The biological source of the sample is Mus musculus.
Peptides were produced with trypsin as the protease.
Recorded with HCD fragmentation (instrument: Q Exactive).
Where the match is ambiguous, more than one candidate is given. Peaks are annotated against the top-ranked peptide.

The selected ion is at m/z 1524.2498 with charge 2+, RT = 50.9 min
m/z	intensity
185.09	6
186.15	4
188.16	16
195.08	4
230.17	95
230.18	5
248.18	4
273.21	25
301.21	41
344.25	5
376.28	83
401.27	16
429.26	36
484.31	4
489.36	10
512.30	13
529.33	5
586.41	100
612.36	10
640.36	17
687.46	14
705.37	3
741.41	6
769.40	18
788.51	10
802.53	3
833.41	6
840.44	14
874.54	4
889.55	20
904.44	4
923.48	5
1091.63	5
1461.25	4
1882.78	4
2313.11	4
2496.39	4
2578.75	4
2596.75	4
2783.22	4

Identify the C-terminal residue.
Lysine, symbol K.

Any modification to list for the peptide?
Yes. What should be reported: a TMT 6/10/11-plex tag on the N-terminus, oxidation on M3, oxidation on M7 and a TMT 6/10/11-plex tag on K23.

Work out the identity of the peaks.
376.28 [y1], 489.36 [y2], 586.41 [y3], 687.46 [y4], 788.51 [y5], 889.55 [y6], 301.21 [b1], 429.26 [b2], 833.41 [b5], 904.44 [b6], 512.30 [b3-CH4SO], 640.36 [b4-CH4SO], 769.40 [b5-CH4SO], 840.44 [b6-CH4SO], 273.21 [a1], 401.27 [a2], 230.17 [tag ion]

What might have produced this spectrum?
[TMT6plex]-AQM[Oxidation]QEAM[Oxidation]TQEVSDVFSDTTTPIK[TMT6plex], 99%

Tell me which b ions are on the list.
b1, b2, b5 and b6.

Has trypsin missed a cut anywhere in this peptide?
No missed cleavages.